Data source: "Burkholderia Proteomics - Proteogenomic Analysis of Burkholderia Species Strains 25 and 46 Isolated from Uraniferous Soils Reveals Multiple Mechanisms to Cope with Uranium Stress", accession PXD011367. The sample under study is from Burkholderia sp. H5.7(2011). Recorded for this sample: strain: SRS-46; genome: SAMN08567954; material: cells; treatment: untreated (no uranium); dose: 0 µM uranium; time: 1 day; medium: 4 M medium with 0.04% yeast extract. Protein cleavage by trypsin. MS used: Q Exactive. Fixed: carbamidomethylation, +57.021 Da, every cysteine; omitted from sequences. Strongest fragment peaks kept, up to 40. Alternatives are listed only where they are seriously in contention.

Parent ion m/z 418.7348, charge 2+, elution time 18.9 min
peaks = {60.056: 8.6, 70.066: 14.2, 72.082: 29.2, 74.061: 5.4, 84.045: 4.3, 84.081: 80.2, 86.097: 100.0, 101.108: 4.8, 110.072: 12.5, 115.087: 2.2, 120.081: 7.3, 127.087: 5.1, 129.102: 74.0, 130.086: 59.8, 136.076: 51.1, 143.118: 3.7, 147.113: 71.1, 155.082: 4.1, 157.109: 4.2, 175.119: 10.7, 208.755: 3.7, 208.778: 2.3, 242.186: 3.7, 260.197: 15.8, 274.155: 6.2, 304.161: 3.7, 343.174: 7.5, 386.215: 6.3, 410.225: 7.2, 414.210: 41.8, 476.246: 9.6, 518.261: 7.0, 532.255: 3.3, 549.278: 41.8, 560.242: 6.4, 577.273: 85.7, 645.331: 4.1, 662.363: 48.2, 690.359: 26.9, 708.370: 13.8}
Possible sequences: {"RGEAYLK": "very likely"}
Molecular formula: C37H61N11O11
Theoretical neutral mass: 835.4552 Da
Error: -0.2 ppm
Intensity explained: 82%
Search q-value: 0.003
Precursor neutral mass: 835.455 Da
Annotation: 84.045 is immonium E-H2O | 84.081 is immonium K-NH3 | 86.097 is immonium L/I | 101.108 is immonium K | 129.102 is y1-H2O | 130.086 is y1-NH3 | 136.076 is immonium Y | 147.113 is y1 | 242.186 is y2-H2O | 260.197 is y2 | 343.174 is b3 | 386.215 is a4 | 410.225 is precursor-NH3^2 | 414.210 is b4 | 549.278 is a5 | 560.242 is b5-NH3 | 577.273 is b5 | 662.363 is a6 | 690.359 is b6